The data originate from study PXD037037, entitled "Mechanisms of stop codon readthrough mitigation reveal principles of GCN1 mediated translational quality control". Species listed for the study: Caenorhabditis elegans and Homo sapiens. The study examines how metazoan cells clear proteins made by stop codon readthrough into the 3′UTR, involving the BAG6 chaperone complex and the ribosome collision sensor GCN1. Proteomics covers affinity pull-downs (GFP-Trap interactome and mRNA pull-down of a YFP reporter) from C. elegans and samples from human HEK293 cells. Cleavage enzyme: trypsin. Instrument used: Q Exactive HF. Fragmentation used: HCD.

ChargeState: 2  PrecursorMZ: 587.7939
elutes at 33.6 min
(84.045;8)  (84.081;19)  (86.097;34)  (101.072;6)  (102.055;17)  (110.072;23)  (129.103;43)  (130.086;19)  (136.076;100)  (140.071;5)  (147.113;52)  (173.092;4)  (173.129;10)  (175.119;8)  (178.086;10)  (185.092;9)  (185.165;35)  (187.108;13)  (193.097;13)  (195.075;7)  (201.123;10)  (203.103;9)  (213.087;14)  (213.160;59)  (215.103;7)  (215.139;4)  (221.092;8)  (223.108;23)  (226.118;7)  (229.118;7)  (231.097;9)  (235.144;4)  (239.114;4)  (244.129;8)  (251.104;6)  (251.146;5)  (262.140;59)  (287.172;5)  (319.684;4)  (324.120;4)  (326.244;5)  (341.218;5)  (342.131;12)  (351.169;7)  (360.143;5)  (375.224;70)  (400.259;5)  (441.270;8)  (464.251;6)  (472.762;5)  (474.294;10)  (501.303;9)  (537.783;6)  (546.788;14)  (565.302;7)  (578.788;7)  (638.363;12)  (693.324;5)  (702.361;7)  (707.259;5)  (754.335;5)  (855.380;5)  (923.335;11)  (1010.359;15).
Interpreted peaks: 147.113 is y1 +K; 351.169 is y3 +GM[Oxidation]; 464.251 is y4 +L; 565.302 is y5 +T; 702.361 is y6 +H; 231.097 is b2 +ET; 360.143 is b3 +E; 129.103 is y1-H2O; 130.086 is y1-NH3; 287.172 is y3-CH4SO; 400.259 is y4-CH4SO; 501.303 is y5-CH4SO; 638.363 is y6-CH4SO; 213.087 is b2-H2O; 342.131 is b3-H2O; 693.324 is b6-H2O; 102.055 is a1; 203.103 is a2; 578.788 is parent-H2O 2+; 84.045 is imm. E-H2O; 84.081 is imm. K-NH3; 86.097 is imm. L/I; 110.072 is imm. H
First choice: ETELHTLGM[Oxidation]K (99%)
Mods: oxidation on M9
Calculated monoisotopic mass: 1173.5700 Da
Share of listed intensity explained: 36%
Bonds covered: 7 of 9
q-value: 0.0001
Protein match: Myosin-2 (myo-2, P12845)
Residues: 1100-1109
Residues the ladder does not order: E1-T2, G8-M9